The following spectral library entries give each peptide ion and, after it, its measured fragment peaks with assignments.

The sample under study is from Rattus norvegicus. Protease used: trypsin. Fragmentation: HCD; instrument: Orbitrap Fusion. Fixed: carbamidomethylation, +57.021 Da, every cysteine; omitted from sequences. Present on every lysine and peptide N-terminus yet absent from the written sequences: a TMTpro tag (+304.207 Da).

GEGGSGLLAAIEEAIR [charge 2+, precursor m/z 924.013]
120.081 : 12%
157.134 : 9%
158.093 : 11% <y1-17>
159.092 : 9%
173.499 : 52%
175.119 : 67% <y1>
181.134 : 10%
230.170 : 28%
232.177 : 8%
248.194 : 16%
268.166 : 8%
271.177 : 9% <y2-17>
305.214 : 25% <whole tag>
312.138 : 20%
348.257 : 100%
359.240 : 29% <y3>
362.236 : 14% <b1>
366.267 : 18%
392.247 : 8%
422.229 : 8%
431.733 : 11%
446.233 : 9%
451.320 : 35%
488.282 : 38% <y4>
488.776 : 9%
491.278 : 31% <b2>
508.342 : 14%
523.794 : 20%
541.302 : 11%
548.300 : 16% <b3>
548.373 : 25%
559.313 : 12%
569.297 : 24%
595.373 : 8%
605.321 : 8% <b4>
617.324 : 12% <y5>
642.296 : 33%
670.290 : 28%
692.353 : 9% <b5>
692.426 : 60%
749.375 : 24% <b6>
801.446 : 13% <y7>
805.510 : 8%
834.465 : 11% <a7>
862.458 : 34% <b7>
872.483 : 18% <y8>
902.998 : 8%
915.006 : 11% <parent-18^2+>
919.552 : 8%
972.463 : 12%
975.541 : 19% <b8>
1046.579 : 16% <b9>
1117.616 : 20% <b10>
1155.673 : 15% <y11>
1230.696 : 8% <b11>
1356.747 : 33% <y14>
1542.811 : 8%
1669.854 : 11%
1674.874 : 13%
1685.883 : 44%
1686.881 : 66%
1689.894 : 41%
1690.895 : 62%
1691.902 : 79%
Reliability: very high

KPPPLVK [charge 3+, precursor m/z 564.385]
167.118 : 10% <int(PP-28)>
173.499 : 9%
183.149 : 12% <int(PL-28)>
195.113 : 15% <int(PP)>
211.144 : 15% <int(PL)>
230.170 : 42%
232.177 : 8%
233.180 : 13%
248.194 : 6%
304.231 : 7%
305.215 : 68% <whole tag>
308.197 : 9% <int(PPL)>
322.241 : 17%
355.265 : 60%
368.761 : 8%
369.262 : 96% <b1^2+>
377.255 : 9%
380.766 : 20% <y4^2+>
388.288 : 46%
395.794 : 11%
405.250 : 16% <int(PPPL)>
407.266 : 11% <int(PPLV)>
417.788 : 24% <b2^2+>
429.293 : 63% <y5^2+>
451.320 : 70% <y1>
476.323 : 12%
477.819 : 24% <y6^2+>
490.330 : 6%
500.844 : 7%
504.318 : 22% <int(PPPLV)>
508.354 : 7%
530.362 : 7%
546.375 : 19%
550.389 : 45% <y2>
557.386 : 6%
571.383 : 14% <b5^2+>
576.381 : 19%
579.390 : 14%
580.391 : 16%
581.396 : 24%
582.399 : 30%
663.473 : 20% <y3>
693.971 : 5%
702.460 : 8%
709.522 : 21% <a1>
725.468 : 6%
736.515 : 6%
737.517 : 76% <b1>
760.526 : 64% <y4>
765.506 : 6%
767.010 : 7%
767.511 : 12%
768.515 : 18%
793.495 : 10%
794.496 : 12%
796.504 : 9%
797.505 : 14%
798.509 : 15%
799.513 : 20%
857.578 : 62% <y5>
954.631 : 100% <y6>
1376.888 : 5%
1378.899 : 5%
1380.904 : 5%
Reliability: very high

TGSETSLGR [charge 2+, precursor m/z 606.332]
158.092 : 16% <y1-17>
172.108 : 5%
173.498 : 24%
173.503 : 9%
175.119 : 49% <y1>
215.114 : 12% <y2-17>
230.170 : 18%
232.140 : 9% <y2>
233.180 : 12%
248.193 : 5%
275.511 : 4%
305.214 : 17% <whole tag>
322.241 : 10%
328.198 : 8% <y3-17>
345.224 : 11% <y3>
348.256 : 4%
372.695 : 4%
378.267 : 5% <a1>
381.700 : 6%
390.707 : 5%
392.246 : 5%
406.262 : 11% <b1>
416.212 : 5%
432.257 : 10% <y4>
451.320 : 13%
456.730 : 7%
457.232 : 8%
465.735 : 4%
466.236 : 10%
516.275 : 5% <y5-17>
533.304 : 41% <y5>
537.818 : 6%
550.316 : 9% <b3>
580.361 : 5%
584.318 : 8%
588.369 : 8%
597.324 : 11% <parent-18^2+>
645.410 : 4%
649.346 : 7%
651.363 : 4% <a4>
662.346 : 6% <y6>
679.357 : 20% <b4>
762.394 : 6% <b5-18>
780.404 : 13% <b5>
806.400 : 19% <y8>
839.441 : 6% <a6>
849.426 : 9% <b6-18>
867.436 : 18% <b6>
907.447 : 6%
982.491 : 7%
1010.502 : 5%
1010.606 : 5%
1012.509 : 7%
1033.498 : 14%
1036.509 : 13%
1039.515 : 19%
1050.518 : 41%
1051.517 : 91%
1054.528 : 60%
1056.535 : 100%
1080.515 : 5%
1082.526 : 7%
1084.530 : 5%
1085.535 : 9%
Reliability: very high

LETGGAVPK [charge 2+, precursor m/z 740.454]
173.150 : 1%
173.497 : 4%
173.502 : 6%
175.119 : 2%
178.166 : 1%
179.170 : 2%
230.170 : 17%
232.177 : 4%
233.180 : 6%
248.194 : 2%
304.211 : 1%
304.230 : 2%
305.214 : 18% <whole tag>
319.210 : 2%
323.225 : 2%
327.129 : 1%
370.210 : 1%
376.230 : 1%
387.237 : 3%
388.235 : 2%
388.288 : 6%
390.304 : 11% <a1>
391.250 : 1%
392.249 : 2%
393.256 : 2%
394.254 : 2%
398.167 : 1%
416.178 : 2%
418.299 : 23% <b1>
451.320 : 12% <y1>
461.304 : 2%
519.346 : 3% <a2>
547.341 : 16% <b2>
547.370 : 2%
548.373 : 100% <y2>
620.394 : 1% <a3>
647.441 : 8% <y3>
648.389 : 6% <b3>
661.458 : 1%
705.411 : 4% <b4>
708.415 : 1%
718.479 : 2% <y4>
731.448 : 1% <parent-18^2+>
762.432 : 13% <b5>
772.402 : 1%
775.499 : 2% <y5>
805.474 : 9% <a6>
815.458 : 1% <b6-18>
832.521 : 3% <y6>
833.469 : 45% <b6>
904.542 : 6% <a7>
914.526 : 1% <b7-18>
932.537 : 35% <b7>
1062.613 : 3% <y8>
1175.698 : 1%
1318.767 : 4%
1319.767 : 6%
1322.776 : 6%
1323.781 : 6%
1324.784 : 7%
Reliability: very high

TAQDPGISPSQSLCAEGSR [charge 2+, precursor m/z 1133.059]
155.081 : 2% <int(PG)>
173.497 : 2%
173.501 : 7%
175.119 : 7% <y1>
179.170 : 2%
230.170 : 12%
232.177 : 3%
233.180 : 10%
248.194 : 3%
251.204 : 2%
262.151 : 2% <y2>
305.214 : 10% <whole tag>
313.151 : 2% <int(PSQ)>
319.172 : 21% <y3>
337.187 : 3%
355.198 : 4% <int(PGIS)>
362.236 : 7%
378.267 : 6% <a1>
388.251 : 4%
400.183 : 4% <int(SPSQ)>
406.262 : 33% <b1>
433.274 : 2%
448.215 : 4% <y4>
449.304 : 5% <a2>
451.320 : 2%
459.289 : 5% <b2-18>
477.299 : 22% <b2>
494.326 : 3%
519.252 : 6% <y5>
577.363 : 6% <a3>
605.358 : 20% <b3>
648.399 : 3%
662.256 : 2% <y6-17>
679.283 : 7% <y6>
702.374 : 4% <b4-18>
719.383 : 3%
720.385 : 100% <b4>
792.367 : 3% <y7>
874.459 : 8% <b6>
879.398 : 5% <y8>
959.547 : 4% <a7>
987.543 : 8% <b7>
1008.460 : 2%
1056.563 : 4% <b8-18>
1074.575 : 4% <b8>
1075.576 : 6% <b8 isotope>
1124.553 : 8% <parent-17^2+>
1175.520 : 2%
1191.541 : 16% <y11>
1192.544 : 19% <y11 isotope>
1261.560 : 2%
1278.573 : 10% <y12>
1279.578 : 17%
1392.660 : 2%
1449.683 : 4%
1455.729 : 2% <b12-18>
1516.723 : 3%
1527.720 : 3% <y15-18>
1528.719 : 9% <y15-17>
1545.731 : 39% <y15>
1546.735 : 94%
1661.760 : 3%
1789.815 : 2%
1860.852 : 3%
Reliability: very high